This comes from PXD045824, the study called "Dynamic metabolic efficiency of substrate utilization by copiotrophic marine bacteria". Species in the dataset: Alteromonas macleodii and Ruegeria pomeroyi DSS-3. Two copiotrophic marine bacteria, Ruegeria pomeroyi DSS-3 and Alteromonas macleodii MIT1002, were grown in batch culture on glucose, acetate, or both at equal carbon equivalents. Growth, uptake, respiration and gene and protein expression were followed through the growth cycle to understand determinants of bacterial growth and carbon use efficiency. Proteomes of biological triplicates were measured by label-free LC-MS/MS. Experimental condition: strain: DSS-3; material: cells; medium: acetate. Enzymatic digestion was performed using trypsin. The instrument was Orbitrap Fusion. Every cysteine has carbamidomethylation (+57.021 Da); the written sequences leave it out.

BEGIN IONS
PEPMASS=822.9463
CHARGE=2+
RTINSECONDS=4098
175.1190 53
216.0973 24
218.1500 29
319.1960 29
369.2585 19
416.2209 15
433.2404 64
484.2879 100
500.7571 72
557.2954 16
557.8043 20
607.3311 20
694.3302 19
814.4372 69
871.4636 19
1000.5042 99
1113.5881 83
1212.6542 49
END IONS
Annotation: 216.0973 -> int(NT) | 218.1500 -> y2 | 319.1960 -> y3 | 369.2585 -> b3 | 433.2404 -> y4 | 484.2879 -> b4 | 500.7571 -> b9 2+ | 557.2954 -> b10 2+ | 814.4372 -> prec-NH3 2+ | 871.4636 -> b8 | 1000.5042 -> b9 | 1113.5881 -> b10 | 1212.6542 -> b11
Top hit: RVLDASTQEIVNTAK
Probability correct: 99%
Modified residues: none; Monoisotopic mass: 1643.8842 Da; Mass error: -3.8 ppm; Cleavages seen: 8 of 14; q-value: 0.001; Order not shown by the fragments: R1-L3, A5-Q8, A14-K15